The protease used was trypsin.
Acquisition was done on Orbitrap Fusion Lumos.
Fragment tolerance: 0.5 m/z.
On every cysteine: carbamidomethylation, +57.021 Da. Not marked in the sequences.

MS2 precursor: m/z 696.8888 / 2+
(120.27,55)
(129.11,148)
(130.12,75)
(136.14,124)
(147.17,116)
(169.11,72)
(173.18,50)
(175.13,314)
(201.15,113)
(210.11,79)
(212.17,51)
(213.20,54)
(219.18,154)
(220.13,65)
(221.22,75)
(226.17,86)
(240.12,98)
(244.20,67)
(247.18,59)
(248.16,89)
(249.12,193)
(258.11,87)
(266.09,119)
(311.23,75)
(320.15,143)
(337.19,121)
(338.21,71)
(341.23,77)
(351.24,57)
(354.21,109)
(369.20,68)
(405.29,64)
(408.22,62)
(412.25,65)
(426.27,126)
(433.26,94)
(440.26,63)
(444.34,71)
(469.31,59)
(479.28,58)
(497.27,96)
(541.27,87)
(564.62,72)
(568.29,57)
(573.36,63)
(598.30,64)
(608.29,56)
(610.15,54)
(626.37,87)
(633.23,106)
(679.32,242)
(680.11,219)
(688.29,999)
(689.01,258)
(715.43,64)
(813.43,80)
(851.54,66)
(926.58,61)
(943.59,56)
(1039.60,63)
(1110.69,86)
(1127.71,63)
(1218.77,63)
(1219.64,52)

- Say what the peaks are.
  688.29	p-H2O²⁺
175.13	y1
249.12	b2-NH3
320.15	b3-NH3
426.27	y3-H2O
337.19	b3
266.09	b2
633.23	y10²⁺
433.26	b4-NH3
248.16	b2-H2O
1110.69	y9-NH3
813.43	y6-NH3
444.34	y3
1127.71	y9
1039.60	y8-NH3
573.36	y4
1218.77	b10
926.58	y7-NH3
943.59	y7
1219.64	b10 13C

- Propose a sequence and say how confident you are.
  1. QHALLQEELRR: 99%

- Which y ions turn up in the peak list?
  y1, y3, y4, y7, y9 and y10.

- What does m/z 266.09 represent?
  The peak at m/z 266.09 is b2: the first 2 residues (QH), charge 1+.

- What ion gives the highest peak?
  The signal at m/z 688.29 corresponds to p-H2O²⁺, namely the whole peptide after loss of water.

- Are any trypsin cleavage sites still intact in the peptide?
  Cleavage did not occur after R10; the total is 1.